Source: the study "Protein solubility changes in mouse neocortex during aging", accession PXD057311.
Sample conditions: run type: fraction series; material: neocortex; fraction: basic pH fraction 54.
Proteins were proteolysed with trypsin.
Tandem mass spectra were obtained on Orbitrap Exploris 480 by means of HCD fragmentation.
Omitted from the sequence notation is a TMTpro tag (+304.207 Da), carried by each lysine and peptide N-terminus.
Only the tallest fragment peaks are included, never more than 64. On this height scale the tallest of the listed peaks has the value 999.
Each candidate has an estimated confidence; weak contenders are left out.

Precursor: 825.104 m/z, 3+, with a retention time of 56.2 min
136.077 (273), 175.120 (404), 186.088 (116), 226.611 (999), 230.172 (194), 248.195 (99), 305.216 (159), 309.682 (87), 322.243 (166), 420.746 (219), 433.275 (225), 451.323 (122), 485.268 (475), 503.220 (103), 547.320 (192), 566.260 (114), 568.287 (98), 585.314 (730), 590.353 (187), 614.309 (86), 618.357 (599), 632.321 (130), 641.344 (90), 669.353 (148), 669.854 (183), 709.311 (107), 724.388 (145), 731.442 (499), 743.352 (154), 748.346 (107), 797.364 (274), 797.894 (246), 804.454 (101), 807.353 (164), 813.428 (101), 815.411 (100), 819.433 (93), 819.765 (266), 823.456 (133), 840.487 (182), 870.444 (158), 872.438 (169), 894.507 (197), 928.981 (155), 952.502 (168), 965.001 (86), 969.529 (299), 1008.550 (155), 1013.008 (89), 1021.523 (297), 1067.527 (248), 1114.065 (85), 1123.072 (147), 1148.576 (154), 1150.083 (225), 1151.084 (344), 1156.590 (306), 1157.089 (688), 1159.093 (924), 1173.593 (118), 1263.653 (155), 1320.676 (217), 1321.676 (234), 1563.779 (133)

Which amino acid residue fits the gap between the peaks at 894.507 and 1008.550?
The spacing comes out at 114.043. That corresponds to asparagine (N), residue mass 114.043.

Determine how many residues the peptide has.
19 residues in total.

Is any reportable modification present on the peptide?
No reportable modification.

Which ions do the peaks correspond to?
175.12 y_1+ | 585.31 y_5+ | 840.49 y_7+ | 420.75 y_7++ | 969.53 y_8+ | 485.27 y_8++ | 669.35 y_12++ | 433.28 b_1+ | 547.32 b_2+ | 618.36 b_3+ | 731.44 b_4+ | 894.51 b_5+ | 1008.55 b_6+ | 568.29 y_5-NH3+ | 724.39 y_6-NH3+ | 823.46 y_7-NH3+ | 952.50 y_8-NH3+ | 1067.53 y_9-NH3+ | 1263.65 y_11-NH3+ | 1320.68 y_12-NH3+ | 819.43 precursor-NH3+++ | 186.09 internal NA | 136.08 imm Y | 305.22 intact tag | 669.85 y_12++ isotope | 819.77 precursor-NH3+++ isotope | 1321.68 y_12-NH3+ isotope

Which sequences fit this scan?
QNALYNQGPVDEVRPANQR, 99%

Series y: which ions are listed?
y1, y5, y7, y8 and y12.

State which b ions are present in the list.
b1, b2, b3, b4, b5 and b6.

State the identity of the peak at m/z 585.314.
Ion: y_5+. m/z: 585.314. Corresponds to the last 5 residues (PANQR), charge 1+.